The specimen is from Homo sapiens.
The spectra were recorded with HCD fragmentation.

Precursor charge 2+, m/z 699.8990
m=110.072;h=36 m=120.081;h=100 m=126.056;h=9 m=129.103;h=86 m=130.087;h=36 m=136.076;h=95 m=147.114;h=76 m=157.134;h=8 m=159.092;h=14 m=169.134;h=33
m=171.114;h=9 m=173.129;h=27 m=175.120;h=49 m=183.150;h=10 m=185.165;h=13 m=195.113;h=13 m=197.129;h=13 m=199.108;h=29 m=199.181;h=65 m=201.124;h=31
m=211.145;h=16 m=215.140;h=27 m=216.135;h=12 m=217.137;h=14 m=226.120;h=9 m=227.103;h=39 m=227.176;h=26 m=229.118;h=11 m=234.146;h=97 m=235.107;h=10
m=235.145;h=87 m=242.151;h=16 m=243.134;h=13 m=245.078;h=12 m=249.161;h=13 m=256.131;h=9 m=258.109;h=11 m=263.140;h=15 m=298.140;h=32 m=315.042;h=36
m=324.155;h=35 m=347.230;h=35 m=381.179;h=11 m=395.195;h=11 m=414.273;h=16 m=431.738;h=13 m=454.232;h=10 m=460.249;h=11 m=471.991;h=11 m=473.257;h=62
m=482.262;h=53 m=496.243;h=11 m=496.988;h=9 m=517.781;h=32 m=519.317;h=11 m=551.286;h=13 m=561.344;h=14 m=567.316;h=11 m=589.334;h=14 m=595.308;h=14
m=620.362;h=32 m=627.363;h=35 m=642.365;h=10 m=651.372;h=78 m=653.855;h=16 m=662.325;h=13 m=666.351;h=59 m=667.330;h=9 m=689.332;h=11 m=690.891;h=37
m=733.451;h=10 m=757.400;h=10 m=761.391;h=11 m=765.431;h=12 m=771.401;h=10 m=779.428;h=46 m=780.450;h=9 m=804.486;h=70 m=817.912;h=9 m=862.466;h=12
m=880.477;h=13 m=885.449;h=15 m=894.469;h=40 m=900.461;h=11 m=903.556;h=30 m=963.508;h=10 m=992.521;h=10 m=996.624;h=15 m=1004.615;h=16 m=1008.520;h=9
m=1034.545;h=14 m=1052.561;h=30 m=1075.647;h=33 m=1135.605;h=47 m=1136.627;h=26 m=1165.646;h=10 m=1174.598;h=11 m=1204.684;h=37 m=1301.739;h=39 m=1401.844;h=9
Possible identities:
1. PPEATVAITTALSK (confident)
Mods: none
Formula: C62H107N15O21
Theoretical neutral mass: 1397.7766 Da
Precursor error: +4.9 ppm
Bonds covered: 12 of 13
Organism: Homo sapiens
Order not fixed by the main ion series: T10-A11
Ions assigned: 234.146 [y(2)]; 129.103 [y(1)-H2O]; 651.372 [y(13)^2]; 147.114 [y(1)]; 804.486 [y(8)]; 666.351 [b(7)]; 779.428 [b(8)]; 1301.739 [y(13)]; 1204.684 [y(12)]; 690.891 [prec-H2O^2]; 130.087 [y(1)-NH3]; 347.230 [y(3)]; 324.155 [b(3)]; 1075.647 [y(11)]; 298.140 [int(PEA)]; 620.362 [y(6)]; 1052.561 [b(11)]; 903.556 [y(9)]; 1004.615 [y(10)]; 595.308 [b(6)]; 1034.545 [b(11)-H2O]; 195.113 [b(2)]; 880.477 [b(9)]; 862.466 [b(9)-H2O]; 216.135 [y(2)-H2O]; 395.195 [b(4)]; 496.243 [b(5)]; 519.317 [y(5)]; 567.316 [a(6)]; 733.451 [y(7)]; 963.508 [b(10)-H2O]; 1165.646 [b(12)]; 642.365 [y(13)-H2O^2]